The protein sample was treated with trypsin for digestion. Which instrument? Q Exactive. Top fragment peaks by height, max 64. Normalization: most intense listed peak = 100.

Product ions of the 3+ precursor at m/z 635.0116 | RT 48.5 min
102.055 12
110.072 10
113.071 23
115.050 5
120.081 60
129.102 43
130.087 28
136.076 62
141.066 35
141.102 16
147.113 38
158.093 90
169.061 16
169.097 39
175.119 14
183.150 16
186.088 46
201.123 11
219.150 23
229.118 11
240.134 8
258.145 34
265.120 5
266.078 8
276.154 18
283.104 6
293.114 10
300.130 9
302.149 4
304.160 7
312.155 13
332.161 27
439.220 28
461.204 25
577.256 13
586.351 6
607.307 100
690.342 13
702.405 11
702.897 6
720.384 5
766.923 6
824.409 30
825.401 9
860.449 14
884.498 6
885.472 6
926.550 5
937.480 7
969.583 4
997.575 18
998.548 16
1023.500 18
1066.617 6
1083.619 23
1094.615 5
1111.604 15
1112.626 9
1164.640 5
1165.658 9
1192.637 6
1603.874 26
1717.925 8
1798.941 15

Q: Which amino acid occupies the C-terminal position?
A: It is lysine (K).

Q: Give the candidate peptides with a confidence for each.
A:
  NANAEIRPGFLIPAYEK 0.99

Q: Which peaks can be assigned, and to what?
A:
102.055,immonium E
120.081,immonium F
129.102,y1-H2O
130.087,y1-NH3
136.076,immonium Y
141.102,int. PA-CO
147.113,y1
158.093,a2
169.061,b2-NH3
169.097,int. PA
186.088,b2
258.145,y2-H2O
265.120,int. YE-CO
276.154,y2
283.104,b3-NH3
293.114,int. YE
300.130,b3
302.149,int. PGF
304.160,y5^2
332.161,int. PAY
439.220,y3
461.204,int. PAYE
607.307,y5
702.405,y12^2
720.384,y6
766.923,y13^2
1603.874,y14
1717.925,y15